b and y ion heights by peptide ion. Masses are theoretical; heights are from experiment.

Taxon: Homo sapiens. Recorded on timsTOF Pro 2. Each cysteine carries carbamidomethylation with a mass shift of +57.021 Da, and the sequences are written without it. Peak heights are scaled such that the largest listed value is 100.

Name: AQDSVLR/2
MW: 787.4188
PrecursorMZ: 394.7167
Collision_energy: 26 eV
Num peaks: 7
288.203 13 y2+
315.130 9 b3+
387.271 9 y3+
474.303 50 y4+
501.230 9 b5+
589.330 100 y5+
717.389 8 y6+

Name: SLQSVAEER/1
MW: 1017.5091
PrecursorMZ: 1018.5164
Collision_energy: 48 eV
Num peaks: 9
304.162 76 y2+
329.182 62 b3+
416.214 81 b4+
433.204 73 y3+
504.241 62 y4+
586.320 100 b6+
690.342 30 y6+
715.362 62 b7+
818.400 30 y7+

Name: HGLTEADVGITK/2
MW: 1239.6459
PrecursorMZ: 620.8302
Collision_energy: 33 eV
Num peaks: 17
248.160 68 y2+
308.172 19 b3+
361.245 35 y3+
418.266 44 y4+
517.334 51 y5+
538.262 18 b5+
609.299 30 b6+
632.361 17 y6+
703.398 23 y7+
724.326 100 b7+
823.394 18 b8+
832.441 47 y8+
880.416 32 b9+
933.489 19 y9+
993.500 9 b10+
1046.573 31 y10+
1103.594 10 y11+

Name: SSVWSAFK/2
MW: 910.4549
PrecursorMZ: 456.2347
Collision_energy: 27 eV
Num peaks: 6
452.250 15 y4+
460.219 68 b4+
547.251 35 b5+
638.330 100 y5+
737.398 71 y6+
824.430 39 y7+

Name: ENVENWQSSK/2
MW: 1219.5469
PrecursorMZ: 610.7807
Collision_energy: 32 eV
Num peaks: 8
244.093 98 b2+
321.177 68 y3+
449.235 75 y4+
472.204 64 b4+
635.315 80 y5+
749.358 23 y6+
878.400 100 y7+
977.469 57 y8+

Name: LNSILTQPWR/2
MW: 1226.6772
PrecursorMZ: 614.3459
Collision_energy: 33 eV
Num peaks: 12
228.134 36 b2+
315.166 37 b3+
361.198 18 y2+
428.250 39 b4+
458.251 66 y3+
541.334 18 b5+
586.310 30 y4+
687.357 100 y5+
770.441 9 b7+
800.441 22 y6+
913.525 18 y7+
1000.557 25 y8+

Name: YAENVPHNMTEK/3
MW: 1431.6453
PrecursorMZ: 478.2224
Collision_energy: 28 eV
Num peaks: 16
235.108 11 b2+
276.155 61 y2+
377.203 31 y3+
380.176 53 y6++
428.703 56 y7++
478.193 43 b4+
478.237 59 y8++
508.244 44 y4+
535.258 100 y9++
599.780 60 y10++
622.286 31 y5+
635.298 53 y11++
674.314 46 b6+
759.345 76 y6+
856.398 93 y7+
955.467 13 y8+

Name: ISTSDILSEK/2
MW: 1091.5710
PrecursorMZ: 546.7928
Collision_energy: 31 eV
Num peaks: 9
363.187 100 y3+
476.271 65 y4+
504.230 72 b5+
589.356 13 y5+
617.314 33 b6+
704.383 70 y6+
791.415 28 y7+
892.462 47 y8+
979.494 47 y9+

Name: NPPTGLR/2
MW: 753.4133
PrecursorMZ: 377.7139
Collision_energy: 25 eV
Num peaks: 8
288.203 9 y2+
309.156 12 b3+
345.224 17 y3+
410.203 3 b4+
446.272 23 y4+
467.225 12 b5+
543.325 100 y5+
640.378 9 y6+

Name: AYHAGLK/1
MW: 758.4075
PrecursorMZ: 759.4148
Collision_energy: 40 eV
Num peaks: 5
372.167 100 b3+
388.255 24 y4+
525.314 83 y5+
613.309 24 b6+
688.378 100 y6+

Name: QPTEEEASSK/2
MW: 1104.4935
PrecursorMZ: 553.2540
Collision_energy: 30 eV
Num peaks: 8
234.145 100 y2+
321.177 17 y3+
392.214 16 y4+
521.257 17 y5+
585.251 37 b5+
650.299 36 y6+
779.342 83 y7+
880.389 30 y8+

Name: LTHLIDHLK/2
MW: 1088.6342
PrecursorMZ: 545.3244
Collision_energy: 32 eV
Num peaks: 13
260.197 16 y2+
352.198 49 b3+
397.256 19 y3+
465.282 35 b4+
512.283 15 y4+
578.366 18 b5+
625.367 50 y5+
693.393 19 b6+
738.451 100 y6+
830.452 14 b7+
875.510 33 y7+
943.536 15 b8+
976.557 12 y8+